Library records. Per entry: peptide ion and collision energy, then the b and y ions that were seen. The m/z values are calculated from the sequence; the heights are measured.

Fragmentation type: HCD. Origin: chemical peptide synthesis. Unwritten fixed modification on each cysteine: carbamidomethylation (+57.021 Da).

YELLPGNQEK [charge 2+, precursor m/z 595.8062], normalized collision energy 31
BEGIN PEAKS
147.113, 4 [y1]
293.113, 68 [b2]
336.669, 9 [y6++]
393.211, 2 [y7++]
404.214, 1 [y3]
406.197, 43 [b3]
518.257, 2 [y4]
519.281, 4 [b4]
575.278, 5 [y5]
672.331, 100 [y6]
785.415, 15 [y7]
898.499, 16 [y8]
1027.542, 2 [y9]
END PEAKS

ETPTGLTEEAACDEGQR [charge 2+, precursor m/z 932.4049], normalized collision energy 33
BEGIN PEAKS
175.119, 10 [y1]
231.098, 10 [b2]
303.178, 2 [y2]
360.199, 24 [y3]
429.198, 2 [b4]
486.219, 6 [b5]
489.242, 38 [y4]
599.304, 15 [b6]
604.269, 15 [y5]
633.257, 2 [y11++]
700.351, 4 [b7]
718.310, 1 [y13++]
764.299, 37 [y6]
768.833, 3 [y14++]
817.360, 90 [y15++]
829.394, 2 [b8]
835.336, 58 [y7]
867.884, 4 [y16++]
906.373, 67 [y8]
958.436, 2 [b9]
1029.474, 2 [b10]
1035.416, 55 [y9]
1164.459, 55 [y10]
1265.506, 100 [y11]
1378.590, 15 [y12]
1435.612, 29 [y13]
1536.659, 9 [y14]
1633.712, 8 [y15]
END PEAKS

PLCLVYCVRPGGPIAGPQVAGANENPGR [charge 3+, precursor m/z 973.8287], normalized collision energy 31
BEGIN PEAKS
175.119, 7 [y1]
211.144, 39 [b2]
232.140, 1 [y2]
329.193, 16 [y3]
371.175, 100 [b3]
443.236, 16 [y4]
484.259, 59 [b4]
572.279, 4 [y5]
581.299, 4 [b9++]
583.327, 26 [b5]
605.302, 11 [y12++]
633.813, 3 [y13++]
686.322, 7 [y6]
686.847, 2 [b12++]
746.391, 7 [b6]
757.359, 6 [y7]
774.400, 2 [y16++]
791.915, 2 [b14++]
802.911, 1 [y17++]
814.380, 33 [y8]
827.434, 2 [b15++]
855.945, 2 [b16++]
879.948, 5 [y19++]
885.417, 46 [y9]
906.421, 3 [b7]
957.998, 15 [y20++]
968.500, 3 [b18++]
984.486, 16 [y10]
1005.490, 2 [b8]
1007.532, 8 [y21++]
1087.548, 19 [y22++]
1112.544, 4 [y11]
1161.591, 20 [b9]
1169.079, 55 [y23++]
1209.597, 10 [y12]
1218.614, 34 [y24++]
1266.619, 16 [y13]
1275.156, 16 [y25++]
1337.656, 11 [y14]
1355.171, 18 [y26++]
1372.686, 3 [b12]
1411.713, 4 [y27++]
1710.882, 3 [b16]
1758.888, 3 [y19]
END PEAKS

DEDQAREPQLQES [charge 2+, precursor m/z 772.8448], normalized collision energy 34
BEGIN PEAKS
106.050, 26 [y1]
235.092, 10 [y2]
245.077, 49 [b2]
360.104, 18 [b3]
363.151, 18 [y3]
422.675, 5 [b7++]
471.202, 8 [b8++]
476.235, 6 [y4]
488.162, 11 [b4]
535.231, 26 [b9++]
559.199, 12 [b5]
591.773, 14 [b10++]
655.802, 2 [b11++]
701.346, 13 [y6]
715.301, 41 [b6]
720.323, 4 [b12++]
844.343, 72 [b7]
941.396, 9 [b8]
986.490, 14 [y8]
1057.527, 12 [y9]
1069.454, 100 [b9]
1182.539, 50 [b10]
1185.586, 3 [y10]
1300.613, 3 [y11]
1310.597, 17 [b11]
END PEAKS

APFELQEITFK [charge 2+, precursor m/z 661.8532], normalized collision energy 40
BEGIN PEAKS
147.113, 91 [y1]
169.097, 100 [b2]
294.181, 64 [y2]
316.166, 18 [b3]
395.229, 76 [y3]
445.208, 23 [b4]
504.274, 4 [y8++]
508.313, 36 [y4]
558.292, 6 [b5]
626.335, 5 [y10++]
637.356, 27 [y5]
765.414, 22 [y6]
815.393, 6 [b7]
878.498, 29 [y7]
1007.541, 29 [y8]
1154.609, 25 [y9]
END PEAKS

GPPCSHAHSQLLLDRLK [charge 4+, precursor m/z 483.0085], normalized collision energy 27
BEGIN PEAKS
147.113, 10 [y1]
155.081, 23 [b2]
416.298, 3 [y3]
530.225, 6 [b10++]
531.325, 8 [y4]
543.338, 4 [y9++]
559.967, 5 [y14+++]
586.767, 5 [b11++]
592.318, 100 [y15+++]
643.309, 4 [b12++]
644.409, 16 [y5]
757.493, 12 [y6]
759.431, 10 [y13++]
839.446, 13 [y14++]
870.577, 7 [y7]
END PEAKS

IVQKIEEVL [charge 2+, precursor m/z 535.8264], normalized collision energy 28
BEGIN PEAKS
132.102, 49 [y1]
213.160, 33 [b2]
231.170, 17 [y2]
341.218, 8 [b3]
356.224, 2 [b6++]
420.745, 15 [b7++]
469.313, 5 [b4]
470.279, 3 [b8++]
479.284, 3 [y8++]
582.397, 8 [b5]
711.440, 11 [b6]
730.435, 12 [y6]
840.483, 100 [b7]
858.493, 47 [y7]
939.551, 34 [b8]
957.562, 14 [y8]
END PEAKS

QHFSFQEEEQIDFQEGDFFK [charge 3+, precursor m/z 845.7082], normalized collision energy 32
BEGIN PEAKS
147.113, 26 [y1]
266.125, 18 [b2]
294.181, 20 [y2]
413.193, 19 [b3]
441.250, 29 [y3]
500.225, 9 [b4]
517.222, 7 [b8++]
556.277, 17 [y4]
581.744, 8 [b9++]
613.298, 51 [y5]
647.294, 23 [b5]
742.341, 51 [y6]
775.352, 30 [b6]
870.399, 20 [y7]
904.395, 28 [b7]
1017.468, 50 [y8]
1033.437, 17 [b8]
1132.495, 100 [y9]
1162.480, 15 [b9]
1245.579, 37 [y10]
1290.539, 18 [b10]
END PEAKS

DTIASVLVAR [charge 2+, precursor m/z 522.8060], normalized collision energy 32
BEGIN PEAKS
175.119, 5 [y1]
217.082, 18 [b2]
246.156, 4 [y2]
279.192, 1 [y5++]
322.708, 1 [y6++]
330.166, 10 [b3]
345.224, 9 [y3]
401.203, 4 [b4]
414.769, 1 [y8++]
458.309, 21 [y4]
488.235, 1 [b5]
557.377, 15 [y5]
587.304, 1 [b6]
644.409, 67 [y6]
700.388, 1 [b7]
715.446, 100 [y7]
799.456, 1 [b8]
828.530, 22 [y8]
END PEAKS

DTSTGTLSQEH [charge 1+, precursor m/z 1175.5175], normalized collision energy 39
BEGIN PEAKS
156.077, 100 [y1]
217.082, 13 [b2]
285.119, 25 [y2]
413.178, 4 [y3]
462.183, 3 [b5]
500.210, 21 [y4]
563.231, 5 [b6]
613.294, 6 [y5]
END PEAKS

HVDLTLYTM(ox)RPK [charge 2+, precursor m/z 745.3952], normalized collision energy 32
BEGIN PEAKS
147.113, 4 [y1]
237.135, 100 [b2]
244.166, 4 [y2]
352.162, 29 [b3]
400.267, 4 [y3]
465.246, 21 [b4]
566.293, 6 [b5]
623.816, 6 [b10++]
627.332, 3 [y10++]
648.350, 8 [y5]
676.866, 7 [y11++]
679.377, 7 [b6]
811.413, 17 [y6]
842.441, 4 [b7]
924.497, 16 [y7]
1025.545, 21 [y8]
1138.629, 11 [y9]
1253.656, 54 [y10]
1352.724, 12 [y11]
END PEAKS

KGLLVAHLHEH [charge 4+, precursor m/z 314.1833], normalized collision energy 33
BEGIN PEAKS
156.077, 100 [y1]
186.124, 11 [b2]
285.119, 23 [y2]
299.208, 41 [b3]
336.664, 37 [y5++]
372.183, 22 [y6++]
412.292, 23 [b4]
421.717, 4 [y7++]
422.178, 24 [y3]
535.262, 22 [y4]
672.321, 5 [y5]
743.358, 4 [y6]
END PEAKS

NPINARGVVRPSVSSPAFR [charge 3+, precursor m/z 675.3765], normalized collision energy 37
BEGIN PEAKS
175.119, 68 [y1]
212.103, 10 [b2]
322.187, 5 [y2]
325.187, 24 [b3]
474.251, 9 [y9++]
490.277, 16 [y4]
539.317, 28 [b10++]
552.301, 8 [y10++]
577.309, 10 [y5]
601.836, 8 [y11++]
631.360, 4 [b12++]
664.341, 41 [y6]
679.881, 38 [y13++]
723.390, 5 [b7]
724.410, 8 [b14++]
763.410, 13 [y7]
767.926, 29 [b15++]
816.452, 7 [b16++]
822.458, 5 [b8]
850.442, 22 [y8]
851.971, 60 [b17++]
907.013, 4 [y17++]
921.526, 7 [b9]
925.505, 18 [b18++]
947.495, 100 [y9]
END PEAKS